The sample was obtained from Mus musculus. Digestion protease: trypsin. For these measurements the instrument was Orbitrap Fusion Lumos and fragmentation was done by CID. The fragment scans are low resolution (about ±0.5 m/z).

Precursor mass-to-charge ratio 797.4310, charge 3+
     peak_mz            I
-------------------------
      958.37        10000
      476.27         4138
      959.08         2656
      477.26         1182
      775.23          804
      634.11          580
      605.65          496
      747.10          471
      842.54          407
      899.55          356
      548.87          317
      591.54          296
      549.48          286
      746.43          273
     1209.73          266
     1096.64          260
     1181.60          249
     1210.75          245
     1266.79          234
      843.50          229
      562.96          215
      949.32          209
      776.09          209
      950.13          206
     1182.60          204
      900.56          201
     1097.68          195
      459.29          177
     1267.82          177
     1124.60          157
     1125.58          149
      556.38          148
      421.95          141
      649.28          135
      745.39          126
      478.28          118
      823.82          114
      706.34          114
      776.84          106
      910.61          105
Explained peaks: 476.27 y4, 477.26 y4 13C, 548.87 b9++, 556.38 b3, 562.96 y11++, 591.54 y12++, 605.65 b10++, 634.11 b11++, 745.39 y7, 746.43 b13++, 775.23 b14++, 842.54 y8, 843.50 y8 13C, 899.55 y9, 910.61 b7, 958.37 b18++, 1096.64 b9, 1097.68 b9 13C, 1124.60 y11, 1181.60 y12, 1182.60 y12 13C, 1209.73 b10, 1210.75 b10 13C, 1266.79 b11, 1267.82 b11 13C
Peptide: [+229.1629]-RGLP[+15.9949]GALGEIGPQGPPGDPGFR
Match probability: 35%